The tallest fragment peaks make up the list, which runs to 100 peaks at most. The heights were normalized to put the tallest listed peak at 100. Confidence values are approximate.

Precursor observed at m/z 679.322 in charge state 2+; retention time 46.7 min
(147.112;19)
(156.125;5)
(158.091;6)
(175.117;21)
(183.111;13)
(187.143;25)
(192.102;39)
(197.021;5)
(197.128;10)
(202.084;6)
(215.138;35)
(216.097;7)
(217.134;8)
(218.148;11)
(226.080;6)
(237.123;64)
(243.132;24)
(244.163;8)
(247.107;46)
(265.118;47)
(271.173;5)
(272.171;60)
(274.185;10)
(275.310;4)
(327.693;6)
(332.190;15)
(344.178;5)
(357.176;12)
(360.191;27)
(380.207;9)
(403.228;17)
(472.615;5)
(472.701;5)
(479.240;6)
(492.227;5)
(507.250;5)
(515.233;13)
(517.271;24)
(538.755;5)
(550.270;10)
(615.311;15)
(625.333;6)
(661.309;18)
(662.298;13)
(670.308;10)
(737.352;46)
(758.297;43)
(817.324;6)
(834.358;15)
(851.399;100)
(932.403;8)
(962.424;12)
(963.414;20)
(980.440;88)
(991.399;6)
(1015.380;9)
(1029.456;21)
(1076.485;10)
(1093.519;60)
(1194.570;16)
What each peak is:
- 147.112: y1 +K
- 218.148: y2 +A
- 332.190: y3 +N
- 403.228: y4 +A
- 517.271: y5 +N
- 737.352: y7 +GY
- 851.399: y8 +N
- 980.440: y9 +E
- 1093.519: y10 +L
- 1194.570: y11 +T
- 265.118: b2 +YT
- 507.250: b4 +LE
- 834.358: y8-NH3
- 962.424: y9-H2O
- 963.414: y9-NH3
- 1076.485: y10-NH3
- 538.755: y10-NH3++
- 247.107: b2-H2O
- 360.191: b3-H2O
- 237.123: a2
- 670.308: precursor-H2O++
- 187.143: internal TL-CO
- 197.128: internal TL-H2O
- 215.138: internal TL
- 243.132: internal LE
- 344.178: internal TLE
- 357.176: internal LEN
First choice: YTLENGYNANAK, probability 0.99
Formula: C59H88N16O21; Theoretical neutral mass: 1356.6310 Da; Bond coverage: 10 of 11

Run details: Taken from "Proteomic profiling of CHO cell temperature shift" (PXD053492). The analysed material came from Cricetulus griseus. Recorded for this sample: strain: CHO-K1 (monoclonal antibody producing); material: cells; medium: SFM-II; treatment: temperature shift to 31 °C. Proteolytic enzyme: trypsin. The spectra come from Orbitrap Eclipse, and fragmentation was by HCD.